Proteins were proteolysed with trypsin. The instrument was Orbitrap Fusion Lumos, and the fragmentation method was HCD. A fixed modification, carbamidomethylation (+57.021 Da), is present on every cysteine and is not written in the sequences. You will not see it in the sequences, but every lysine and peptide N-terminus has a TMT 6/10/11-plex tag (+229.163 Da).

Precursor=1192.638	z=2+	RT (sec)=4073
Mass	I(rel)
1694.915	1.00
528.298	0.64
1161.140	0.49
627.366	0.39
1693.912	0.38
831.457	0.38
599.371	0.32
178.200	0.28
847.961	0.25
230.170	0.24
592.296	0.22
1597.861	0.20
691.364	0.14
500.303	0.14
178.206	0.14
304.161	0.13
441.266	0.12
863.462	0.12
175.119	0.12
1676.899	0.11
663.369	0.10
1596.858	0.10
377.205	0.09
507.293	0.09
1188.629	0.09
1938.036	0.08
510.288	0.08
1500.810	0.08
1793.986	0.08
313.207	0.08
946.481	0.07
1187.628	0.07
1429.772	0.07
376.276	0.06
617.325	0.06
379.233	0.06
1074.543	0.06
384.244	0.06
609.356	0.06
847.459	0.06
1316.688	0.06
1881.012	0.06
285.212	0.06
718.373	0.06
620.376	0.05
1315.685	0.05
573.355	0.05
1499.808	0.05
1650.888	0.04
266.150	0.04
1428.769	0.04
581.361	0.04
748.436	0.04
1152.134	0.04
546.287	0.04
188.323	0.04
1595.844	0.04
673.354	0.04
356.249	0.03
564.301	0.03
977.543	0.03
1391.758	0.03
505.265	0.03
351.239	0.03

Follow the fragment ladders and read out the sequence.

Precursor at m/z 1192.638 and 2+, hence neutral mass 2383.261 Da.

y-ion series, C-terminus onward, starting at 19.018 (water plus a proton):
y1 175.119: +156.101 = R
y2 304.161: +129.042 = E
y4 546.287: +242.126 = a gap that may be E + L/I (this step gives no order)
y5 617.325: +71.038 = A
y6 718.373: +101.048 = T
y7 831.457: +113.084 = L/I
y8 946.481: +115.024 = D
y9 1074.543: +128.062 = Q
y10 1187.628: +113.085 = L/I
y11 1315.685: +128.057 = Q
y12 1428.769: +113.084 = L/I
y13 1499.808: +71.039 = A
y14 1596.858: +97.050 = P
y15 1693.912: +97.054 = P
From the last y ion to the intact peptide (MH+): 690.36 = a gap, left open

The b ions, taken from the N-terminus, build up from a proton (1.007):
b1 377.205: +376.198 = M(+15.99) with the terminal +229.16
b? 505.265: +128.060 = a gap that may be Q, or A + G (this step gives no order)
b? 592.296: +87.031 = S
b? 691.364: +99.068 = V

These steps get as far as M(+15.99)[128.060 Da]SVPPALQLQDLTA[242.126 Da]ER, leaving the gaps open. Each L may be isoleucine.

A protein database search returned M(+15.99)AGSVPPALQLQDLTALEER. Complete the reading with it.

The gap of 128.060 is AG, calculated 128.059.
The gap of 242.126 is LE, calculated 242.127.
Whole peptide: calculated 2383.262 Da, measured 2383.261.

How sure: very high, 99%
Assigned peaks: 175.119 y1, 230.170 cleaved tag, 266.150 internal PPA, 304.161 y2, 377.205 b1, 379.233 internal PPAL, 384.244 b2-CH4SO, 441.266 b3-CH4SO, 505.265 b3, 507.293 internal PPALQ, 528.298 b4-CH4SO, 546.287 y4, 564.301 a4, 592.296 b4, 617.325 y5, 620.376 internal PPALQL, 627.366 b5-CH4SO, 663.369 a5, 673.354 b5-H2O, 691.364 b5, 718.373 y6, 831.457 y7, 847.459 y15 2+, 946.481 y8, 1074.543 y9, 1187.628 y10, 1188.629 y10 isotope, 1315.685 y11, 1316.688 y11 isotope, 1428.769 y12, 1429.772 y12 isotope, 1499.808 y13, 1500.810 y13 isotope, 1596.858 y14, 1676.899 y15-NH3, 1693.912 y15